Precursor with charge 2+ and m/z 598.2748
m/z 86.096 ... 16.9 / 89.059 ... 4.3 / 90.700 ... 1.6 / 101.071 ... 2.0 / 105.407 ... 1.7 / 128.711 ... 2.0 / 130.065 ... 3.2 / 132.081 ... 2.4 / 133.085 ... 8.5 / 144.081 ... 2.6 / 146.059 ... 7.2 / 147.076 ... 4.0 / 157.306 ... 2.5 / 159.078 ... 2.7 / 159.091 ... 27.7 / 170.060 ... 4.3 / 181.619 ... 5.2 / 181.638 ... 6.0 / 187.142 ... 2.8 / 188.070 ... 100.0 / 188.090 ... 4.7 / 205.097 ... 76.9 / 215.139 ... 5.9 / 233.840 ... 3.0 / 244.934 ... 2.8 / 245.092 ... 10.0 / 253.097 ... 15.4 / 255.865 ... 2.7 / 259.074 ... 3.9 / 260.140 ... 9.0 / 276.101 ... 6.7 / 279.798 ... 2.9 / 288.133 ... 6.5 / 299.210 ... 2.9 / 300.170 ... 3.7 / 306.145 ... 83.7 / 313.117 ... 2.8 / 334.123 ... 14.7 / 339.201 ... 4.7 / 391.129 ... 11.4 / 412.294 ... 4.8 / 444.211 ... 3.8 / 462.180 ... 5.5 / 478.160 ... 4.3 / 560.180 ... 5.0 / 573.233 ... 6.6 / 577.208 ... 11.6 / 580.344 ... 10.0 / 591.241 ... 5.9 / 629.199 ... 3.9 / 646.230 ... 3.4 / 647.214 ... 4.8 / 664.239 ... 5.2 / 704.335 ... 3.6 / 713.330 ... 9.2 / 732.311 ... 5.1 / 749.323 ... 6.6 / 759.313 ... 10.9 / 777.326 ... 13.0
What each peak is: Imm-L/I (86.096), Imm-Q (101.071), Imm-W (159.091), internal IT-CO (187.142), y1 (205.097), internal IT (215.139), internal M[+15.9949]Q (276.101), y2-H2O (288.133), y2 (306.145), b2 (334.123), internal M[+15.9949]QD (391.129), internal QDSL (444.211), b3 (462.180), internal M[+15.9949]QDS (478.160), b4-NH3 (560.180), b4 (577.208), b5-H2O (646.230), b5-NH3 (647.214), b5 (664.239), b6-CH4SO (713.330), b6-H2O (759.313), b6 (777.326)
Candidate: WM[+15.9949]QDSLITW 0.99
Modified residues: oxidation on M2
Theoretical neutral mass: 1194.5379 Da
Precursor mass error: -2.4 ppm
Matched intensity: 55%
Backbone bonds with an ion: 7 of 8
Order not fixed by the main ion series: W1-M2

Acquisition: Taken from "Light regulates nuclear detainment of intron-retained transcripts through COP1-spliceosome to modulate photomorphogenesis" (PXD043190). The biological material was derived from Arabidopsis thaliana. Sample details: genotype: DCS2 overexpression (YFP tag); treatment: immunoprecipitation bait DCS2 (YFP tag). Protease used: trypsin. The fragmentation method was HCD, and the measurements were made on Orbitrap Fusion.